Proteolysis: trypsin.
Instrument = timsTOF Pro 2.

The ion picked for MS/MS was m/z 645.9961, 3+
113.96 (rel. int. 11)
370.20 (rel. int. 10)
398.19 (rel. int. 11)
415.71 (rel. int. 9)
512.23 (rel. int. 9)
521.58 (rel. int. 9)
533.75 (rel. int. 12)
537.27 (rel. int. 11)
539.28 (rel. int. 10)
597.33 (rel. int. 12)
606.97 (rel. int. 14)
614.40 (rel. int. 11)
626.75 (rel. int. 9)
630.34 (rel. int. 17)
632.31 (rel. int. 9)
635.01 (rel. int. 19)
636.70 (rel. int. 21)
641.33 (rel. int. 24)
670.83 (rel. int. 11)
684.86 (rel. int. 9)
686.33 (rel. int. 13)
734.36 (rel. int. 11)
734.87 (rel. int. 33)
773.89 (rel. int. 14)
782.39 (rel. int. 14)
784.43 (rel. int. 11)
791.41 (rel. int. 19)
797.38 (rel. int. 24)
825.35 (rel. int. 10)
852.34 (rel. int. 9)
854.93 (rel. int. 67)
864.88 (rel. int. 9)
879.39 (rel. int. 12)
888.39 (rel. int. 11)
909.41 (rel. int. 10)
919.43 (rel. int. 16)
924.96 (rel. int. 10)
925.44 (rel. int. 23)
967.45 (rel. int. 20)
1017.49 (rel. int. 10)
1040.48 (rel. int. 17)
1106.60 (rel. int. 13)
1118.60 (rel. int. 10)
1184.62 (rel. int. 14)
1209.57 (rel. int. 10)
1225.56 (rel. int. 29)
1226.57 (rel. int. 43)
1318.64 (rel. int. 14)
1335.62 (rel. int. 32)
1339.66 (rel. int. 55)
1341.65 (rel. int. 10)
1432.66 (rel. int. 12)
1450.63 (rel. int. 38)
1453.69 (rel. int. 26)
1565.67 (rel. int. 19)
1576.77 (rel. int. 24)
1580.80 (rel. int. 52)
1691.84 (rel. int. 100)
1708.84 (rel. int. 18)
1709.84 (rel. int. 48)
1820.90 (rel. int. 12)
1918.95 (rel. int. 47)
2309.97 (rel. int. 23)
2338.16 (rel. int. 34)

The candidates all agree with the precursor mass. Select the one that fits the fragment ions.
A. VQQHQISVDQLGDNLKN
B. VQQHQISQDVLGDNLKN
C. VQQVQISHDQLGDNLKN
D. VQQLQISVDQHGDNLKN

D, namely VQQLQISVDQHGDNLKN.

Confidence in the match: 0.99
What each peak is: [(370.20, "int(QQL)"), (512.23, "y9-NH3++"), (597.33, "b5"), (734.36, "y13++"), (782.39, "y14-NH3++"), (797.38, "y7"), (854.93, "y15++"), (925.44, "y8"), (1040.48, "y9"), (1209.57, "y11-NH3"), (1226.57, "y11"), (1339.66, "y12"), (1580.80, "y14"), (1691.84, "y15-NH3"), (1708.84, "y15")]